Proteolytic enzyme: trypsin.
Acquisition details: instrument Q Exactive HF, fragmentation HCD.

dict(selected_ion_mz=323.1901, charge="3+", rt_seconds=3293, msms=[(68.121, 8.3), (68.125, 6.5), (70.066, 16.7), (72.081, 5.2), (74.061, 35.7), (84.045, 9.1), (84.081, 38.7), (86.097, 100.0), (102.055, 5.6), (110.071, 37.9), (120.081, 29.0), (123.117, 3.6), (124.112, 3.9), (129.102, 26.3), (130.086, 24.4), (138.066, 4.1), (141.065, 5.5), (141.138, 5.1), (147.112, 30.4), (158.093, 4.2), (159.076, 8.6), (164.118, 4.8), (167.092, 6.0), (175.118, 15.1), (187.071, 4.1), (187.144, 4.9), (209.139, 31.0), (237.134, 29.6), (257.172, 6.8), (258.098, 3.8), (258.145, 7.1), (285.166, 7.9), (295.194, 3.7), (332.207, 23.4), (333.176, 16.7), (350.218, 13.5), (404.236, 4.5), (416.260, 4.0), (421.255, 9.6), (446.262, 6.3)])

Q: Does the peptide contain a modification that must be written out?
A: No, nothing to report.

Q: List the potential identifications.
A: HVLATLGEK
Match probability: 0.99

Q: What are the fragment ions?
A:
| m/z | ion |
|---|---|
| 72.081 | immonium V |
| 74.061 | y1 2+ |
| 84.045 | immonium E-H2O |
| 84.081 | immonium K-NH3 |
| 86.097 | immonium L/I |
| 102.055 | immonium E |
| 110.071 | immonium H |
| 129.102 | y1-H2O |
| 130.086 | y1-NH3 |
| 147.112 | y1 |
| 159.076 | int. GE-CO |
| 167.092 | y3 2+ |
| 187.071 | int. GE |
| 209.139 | a2 |
| 237.134 | b2 |
| 258.145 | y2-H2O |
| 332.207 | b3-H2O |
| 333.176 | y3 |
| 350.218 | b3 |
| 421.255 | b4 |
| 446.262 | y4 |

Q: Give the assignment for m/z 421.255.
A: m/z 421.255 is b4: the first 4 residues (HVLA), charge 1+.

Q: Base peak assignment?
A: That's immonium L/I at m/z 86.097, in other words the immonium ion of leucine or isoleucine.

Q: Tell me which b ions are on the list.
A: b2, b3 and b4.